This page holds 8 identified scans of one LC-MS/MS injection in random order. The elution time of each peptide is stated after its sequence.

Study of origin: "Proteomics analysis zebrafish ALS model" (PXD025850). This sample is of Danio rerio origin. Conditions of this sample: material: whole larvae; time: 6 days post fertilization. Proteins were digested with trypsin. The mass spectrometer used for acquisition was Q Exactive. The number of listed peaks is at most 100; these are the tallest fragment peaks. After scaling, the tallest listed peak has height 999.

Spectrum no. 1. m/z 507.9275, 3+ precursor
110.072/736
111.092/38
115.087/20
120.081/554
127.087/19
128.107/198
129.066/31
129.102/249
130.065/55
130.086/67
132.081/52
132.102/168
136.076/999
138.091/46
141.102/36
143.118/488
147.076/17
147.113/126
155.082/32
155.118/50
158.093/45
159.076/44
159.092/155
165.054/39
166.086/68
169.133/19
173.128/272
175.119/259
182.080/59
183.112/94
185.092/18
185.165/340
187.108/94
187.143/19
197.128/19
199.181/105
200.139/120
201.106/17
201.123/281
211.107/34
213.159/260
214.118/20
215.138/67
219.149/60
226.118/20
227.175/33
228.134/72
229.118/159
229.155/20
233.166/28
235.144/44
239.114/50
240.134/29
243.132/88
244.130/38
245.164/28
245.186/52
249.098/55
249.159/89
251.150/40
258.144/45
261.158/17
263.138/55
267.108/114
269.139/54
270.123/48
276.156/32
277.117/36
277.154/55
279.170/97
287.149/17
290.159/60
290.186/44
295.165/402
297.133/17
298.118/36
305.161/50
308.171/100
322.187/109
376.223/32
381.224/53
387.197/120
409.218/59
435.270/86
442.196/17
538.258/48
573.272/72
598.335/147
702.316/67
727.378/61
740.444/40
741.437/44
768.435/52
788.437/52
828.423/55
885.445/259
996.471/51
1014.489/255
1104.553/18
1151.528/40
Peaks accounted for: y1 +R 175.119, y2 +F 322.187, y3 +I 435.270, y4 +Y 598.335, y5 +E 727.378, y6 +T 828.423, y7 +G 885.445, y8 +E 1014.489, b2 +VT 201.123, b3 +G 258.144, y1-NH3 158.093, y2-NH3 305.161, y8-H2O 996.471, b2-H2O 183.112, b3-H2O 240.134, a2 173.128, int. TG 159.076, int. IF-CO 233.166, int. HE-CO 239.114, int. HE-H2O 249.098, int. YI-CO 249.159, int. LH 251.150, int. IF 261.158, int. HE 267.108, int. YI 277.154, int. GLH 308.171, int. TGLH 409.218, immonium H 110.072, immonium F 120.081, immonium Y 136.076
ID: VTGLHEGTEYIFR (0.99)
Recorded at 74.7 min

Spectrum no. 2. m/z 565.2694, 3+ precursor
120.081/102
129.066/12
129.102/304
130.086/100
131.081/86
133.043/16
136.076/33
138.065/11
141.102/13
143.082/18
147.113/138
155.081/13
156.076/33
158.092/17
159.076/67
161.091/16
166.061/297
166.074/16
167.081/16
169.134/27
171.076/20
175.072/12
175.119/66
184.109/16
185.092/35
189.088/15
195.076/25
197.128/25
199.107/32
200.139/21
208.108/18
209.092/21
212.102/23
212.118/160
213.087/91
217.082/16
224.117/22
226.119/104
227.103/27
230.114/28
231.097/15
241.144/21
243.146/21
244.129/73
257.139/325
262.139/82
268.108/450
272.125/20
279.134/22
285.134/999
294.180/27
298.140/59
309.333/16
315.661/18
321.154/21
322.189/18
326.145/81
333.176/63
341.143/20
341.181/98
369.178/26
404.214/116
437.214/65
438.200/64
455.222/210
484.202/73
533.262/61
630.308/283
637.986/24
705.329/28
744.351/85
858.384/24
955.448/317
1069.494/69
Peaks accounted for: y1 +K 147.113, y2 +D 262.139, y3 +A 333.176, y4 +A 404.214, y5 +E 533.262, y6 +P 630.308, y6^2 315.661, y7 +N 744.351, y9 +PN 955.448, y10 +N 1069.494, y13^2 +PDK 705.329, b2 +FH 285.134, y1-H2O 129.102, y1-NH3 130.086, y2-H2O 244.129, a2 257.139, int. AA 143.082, int. NP-CO 184.109, int. PD-CO 185.092, int. PE-CO 199.107, int. PE-H2O 209.092, int. NP 212.102, int. PD 213.087, int. PE 227.103, int. KN 243.146, int. EAA 272.125, int. PEA 298.140, int. NPN 326.145, int. NPE 341.143, int. PDK 341.181, int. PEAA 369.178, int. PDKN 455.222, int. PEAAD 484.202, immonium F 120.081
ID: FHPDKNPNNPEAADK (0.99)
Recorded at 36.9 min

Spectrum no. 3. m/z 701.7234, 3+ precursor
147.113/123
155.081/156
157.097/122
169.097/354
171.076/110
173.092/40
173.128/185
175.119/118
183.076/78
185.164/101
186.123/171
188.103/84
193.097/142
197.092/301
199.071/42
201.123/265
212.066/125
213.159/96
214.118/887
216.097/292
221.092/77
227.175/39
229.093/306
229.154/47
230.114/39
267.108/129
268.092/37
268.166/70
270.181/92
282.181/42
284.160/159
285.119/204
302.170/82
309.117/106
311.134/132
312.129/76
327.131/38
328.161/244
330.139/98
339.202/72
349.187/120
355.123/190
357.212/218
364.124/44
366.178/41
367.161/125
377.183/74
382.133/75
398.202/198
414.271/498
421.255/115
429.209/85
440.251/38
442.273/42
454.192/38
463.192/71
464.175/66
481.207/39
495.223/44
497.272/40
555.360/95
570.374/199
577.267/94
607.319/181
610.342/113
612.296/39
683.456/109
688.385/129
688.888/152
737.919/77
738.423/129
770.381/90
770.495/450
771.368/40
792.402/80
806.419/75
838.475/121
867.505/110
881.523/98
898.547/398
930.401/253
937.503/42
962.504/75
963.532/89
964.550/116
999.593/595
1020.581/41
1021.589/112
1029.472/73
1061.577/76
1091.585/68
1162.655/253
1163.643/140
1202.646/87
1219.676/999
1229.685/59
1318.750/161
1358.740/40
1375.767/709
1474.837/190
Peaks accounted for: y1 +K 147.113, y4 +PGI 414.271, y5 +R 570.374, y6 +L 683.456, y8 +QS 898.547, y9 +T 999.593, y10 +Y 1162.655, y11 +G 1219.676, y11^2 610.342, y12 +V 1318.750, y13 +G 1375.767, y13^2 688.385, y14 +V 1474.837, y14^2 737.919, b2 +VN 214.118, b3 +N 328.161, b4 +T 429.209, y8-NH3 881.523, y11-NH3 1202.646, y13-NH3 1358.740, b2-NH3 197.092, b3-NH3 311.134, b6-NH3 612.296, a2 186.123, int. PG 155.081, int. VG 157.097, int. SL-CO 173.128, int. LV-CO 185.164, int. NT-CO 188.103, int. GY-CO 193.097, int. SL 201.123, int. LV 213.159, int. NT 216.097, int. GY 221.092, int. NN 229.093, int. TQ 230.114, int. PGI 268.166, int. LVG 270.181, int. TSL-H2O 284.160, int. TSL 302.170, int. NNT-H2O 312.129, int. NNT 330.139, int. SLVG 357.212, int. GVGY 377.183, y13^2 13C 688.888, y14^2 13C 738.423
ID: VNNTSLVGVGYTQSLRPGIK (0.99)
Recorded at 79.7 min

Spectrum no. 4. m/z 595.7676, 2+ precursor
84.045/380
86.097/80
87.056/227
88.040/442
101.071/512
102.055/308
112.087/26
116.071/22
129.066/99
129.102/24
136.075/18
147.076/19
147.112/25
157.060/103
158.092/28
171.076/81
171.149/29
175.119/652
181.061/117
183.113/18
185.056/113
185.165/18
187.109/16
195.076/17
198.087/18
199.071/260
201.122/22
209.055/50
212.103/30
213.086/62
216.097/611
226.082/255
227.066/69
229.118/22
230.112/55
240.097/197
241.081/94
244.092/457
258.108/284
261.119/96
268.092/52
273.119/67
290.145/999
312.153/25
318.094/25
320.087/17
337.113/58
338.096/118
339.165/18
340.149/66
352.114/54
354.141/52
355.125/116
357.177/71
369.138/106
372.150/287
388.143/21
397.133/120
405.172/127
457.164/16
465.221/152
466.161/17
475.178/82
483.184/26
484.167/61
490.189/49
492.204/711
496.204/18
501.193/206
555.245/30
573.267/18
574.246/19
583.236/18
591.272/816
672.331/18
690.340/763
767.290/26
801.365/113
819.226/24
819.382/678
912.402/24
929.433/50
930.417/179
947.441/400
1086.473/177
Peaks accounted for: y1 +R 175.119, y2 +D 290.145, y3 +D 405.172, y4 +S 492.204, y5 +V 591.272, y6 +V 690.340, y7 +E 819.382, y8 +Q 947.441, b2 +NE 244.092, b3 +Q 372.150, b4 +E 501.193, y1-NH3 158.092, y2-NH3 273.119, y3-NH3 388.143, y4-NH3 475.178, y5-H2O 573.267, y5-NH3 574.246, y6-H2O 672.331, y7-H2O 801.365, y8-H2O 929.433, y8-NH3 930.417, y8-H2O^2 465.221, b2-H2O 226.082, b2-NH3 227.066, b3-H2O 354.141, b3-NH3 355.125, b4-H2O 483.184, b4-NH3 484.167, b5-NH3 583.236, a1 87.056, a2 216.097, int. VS 187.109, int. EV-CO 201.122, int. EV 229.118, int. EQ-CO 230.112, int. EQ-H2O 240.097, int. EQ 258.108, int. SDD 318.094, int. QEV-H2O 339.165, int. QEV 357.177, immonium E-H2O 84.045, immonium D 88.040, immonium Q 101.071, immonium E 102.055, immonium R-NH3 112.087
ID: NEQEVVSDDR (0.99)
Recorded at 35.7 min

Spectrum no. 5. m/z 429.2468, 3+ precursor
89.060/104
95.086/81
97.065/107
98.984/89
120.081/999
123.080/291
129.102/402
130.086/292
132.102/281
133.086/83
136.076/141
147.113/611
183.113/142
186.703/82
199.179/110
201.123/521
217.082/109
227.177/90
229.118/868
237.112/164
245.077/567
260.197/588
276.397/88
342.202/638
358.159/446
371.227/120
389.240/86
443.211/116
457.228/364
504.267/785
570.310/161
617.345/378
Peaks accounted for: y1 +K 147.113, y2 +I 260.197, y3 +E 389.240, y4 +D 504.267, y5 +L 617.345, b2 +LD 229.118, b3 +I 342.202, b5 +LD 570.310, y1-H2O 129.102, y1-NH3 130.086, y3-H2O 371.227, a2 201.123, int. IL-CO 199.179, int. DE-CO 217.082, int. IL 227.177, int. DE 245.077, int. LDE 358.159, int. DVLD 443.211, int. DILD 457.228
ID: LDILDVLDEIK (0.99)
Recorded at 130.9 min

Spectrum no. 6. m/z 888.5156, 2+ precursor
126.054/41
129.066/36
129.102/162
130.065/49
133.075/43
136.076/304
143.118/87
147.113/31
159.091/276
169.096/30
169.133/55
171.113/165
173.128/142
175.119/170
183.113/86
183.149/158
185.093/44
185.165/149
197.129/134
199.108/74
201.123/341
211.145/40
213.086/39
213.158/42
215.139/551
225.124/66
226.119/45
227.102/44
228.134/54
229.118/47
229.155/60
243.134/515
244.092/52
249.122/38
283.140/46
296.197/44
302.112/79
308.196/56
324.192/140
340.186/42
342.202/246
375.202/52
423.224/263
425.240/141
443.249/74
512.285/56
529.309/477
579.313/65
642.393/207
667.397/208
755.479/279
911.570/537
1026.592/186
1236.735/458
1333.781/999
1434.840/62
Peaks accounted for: y1 +R 175.119, y5 529.309, y6 +L 642.393, y7 +I 755.479, y9 +GV 911.570, y10 +D 1026.592, y12 +PL 1236.735, y13 +P 1333.781, y13^2 667.397, y14 +T 1434.840, b2 +EL 243.134, b3 +V 342.202, b4 +T 443.249, y5-NH3 512.285, b2-H2O 225.124, b3-H2O 324.192, b4-H2O 425.240, a2 215.139, int. TP-CO 171.113, int. VT-CO 173.128, int. VT-H2O 183.113, int. PL-CO 183.149, int. LV-CO 185.165, int. TP 199.108, int. VT 201.123, int. PL 211.145, int. LV 213.158, int. LD 229.118, int. PPL 308.196, int. PPLD 423.224, int. PPLDGV 579.313
ID: ELVTPPLDGVILPGVTR (0.99)
Recorded at 107.1 min

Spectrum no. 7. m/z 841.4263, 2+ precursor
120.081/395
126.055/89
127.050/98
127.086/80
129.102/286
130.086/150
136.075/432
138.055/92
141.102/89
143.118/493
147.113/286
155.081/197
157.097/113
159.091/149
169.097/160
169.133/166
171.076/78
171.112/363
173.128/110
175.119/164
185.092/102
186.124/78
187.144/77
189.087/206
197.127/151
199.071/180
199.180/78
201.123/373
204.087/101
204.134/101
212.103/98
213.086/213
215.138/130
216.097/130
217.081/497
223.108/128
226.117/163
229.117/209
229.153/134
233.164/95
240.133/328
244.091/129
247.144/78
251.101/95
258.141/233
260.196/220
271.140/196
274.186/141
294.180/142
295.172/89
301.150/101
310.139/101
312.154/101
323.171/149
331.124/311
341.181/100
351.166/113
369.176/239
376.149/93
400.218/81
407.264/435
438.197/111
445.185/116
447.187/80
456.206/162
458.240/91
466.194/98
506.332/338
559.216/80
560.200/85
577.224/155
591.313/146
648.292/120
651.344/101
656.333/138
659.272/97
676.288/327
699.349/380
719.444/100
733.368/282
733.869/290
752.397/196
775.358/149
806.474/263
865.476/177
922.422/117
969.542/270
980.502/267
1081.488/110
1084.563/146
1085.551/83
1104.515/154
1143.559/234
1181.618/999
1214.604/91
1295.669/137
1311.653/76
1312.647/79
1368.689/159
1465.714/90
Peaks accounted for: y1 +K 147.113, y2 +L 260.196, y3 +F 407.264, y4 +V 506.332, y6 +NV 719.444, y7 +S 806.474, y8 +Y 969.542, y9 +D 1084.563, y10 +P 1181.618, y10^2 591.313, y11 +N 1295.669, b2 +GL 171.112, b3 +S 258.141, y1-H2O 129.102, y1-NH3 130.086, b3-H2O 240.133, b4-H2O 369.176, a2 143.118, int. SNV 301.150, int. SEN 331.124, int. PDY 376.149, int. SNVV 400.218, int. PDYSN 577.224, int. PDYSNV 676.288, immonium F 120.081, immonium Y 136.075
ID: GLSENPDYSNVVFLK (0.99)
Recorded at 88.7 min

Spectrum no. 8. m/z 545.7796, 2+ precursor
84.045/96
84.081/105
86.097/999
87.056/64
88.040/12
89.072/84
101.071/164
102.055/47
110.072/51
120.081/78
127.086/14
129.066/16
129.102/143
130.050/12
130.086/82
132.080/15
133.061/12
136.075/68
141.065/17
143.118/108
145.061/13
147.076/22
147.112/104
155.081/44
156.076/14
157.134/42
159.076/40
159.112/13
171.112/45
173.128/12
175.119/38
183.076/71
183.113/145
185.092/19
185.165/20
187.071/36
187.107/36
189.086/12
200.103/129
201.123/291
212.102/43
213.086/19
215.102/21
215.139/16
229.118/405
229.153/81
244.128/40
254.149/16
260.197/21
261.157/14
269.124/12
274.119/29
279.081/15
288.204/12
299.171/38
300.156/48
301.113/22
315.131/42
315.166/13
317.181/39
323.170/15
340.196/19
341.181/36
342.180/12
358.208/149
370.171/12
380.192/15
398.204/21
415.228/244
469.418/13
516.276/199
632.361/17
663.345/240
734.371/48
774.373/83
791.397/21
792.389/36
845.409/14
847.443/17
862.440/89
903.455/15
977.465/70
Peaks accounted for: y1 +K 147.112, y2 +N 261.157, y3 +P 358.208, y4 +G 415.228, y5 +T 516.276, y6 +F 663.345, y7 +Q 791.397, y8 +A 862.440, y9 +D 977.465, b2 +LD 229.118, b3 +A 300.156, y1-H2O 129.102, y1-NH3 130.086, y2-NH3 244.128, y3-H2O 340.196, y3-NH3 341.181, y4-NH3 398.204, y6-H2O^2 323.170, y7-NH3 774.373, y8-NH3 845.409, a2 201.123, int. GP-CO 127.086, int. TG-H2O 141.065, int. GP 155.081, int. TG 159.076, int. DA 187.071, int. AQ 200.103, int. PN 212.102, int. GPN 269.124, int. DAQ 315.131, int. TGPN 370.171, immonium Q-NH3 84.045, immonium K-NH3 84.081, immonium L/I 86.097, immonium N 87.056, immonium D 88.040, immonium Q 101.071, immonium F 120.081
ID: LDAQFTGPNK (0.99)
Recorded at 52.6 min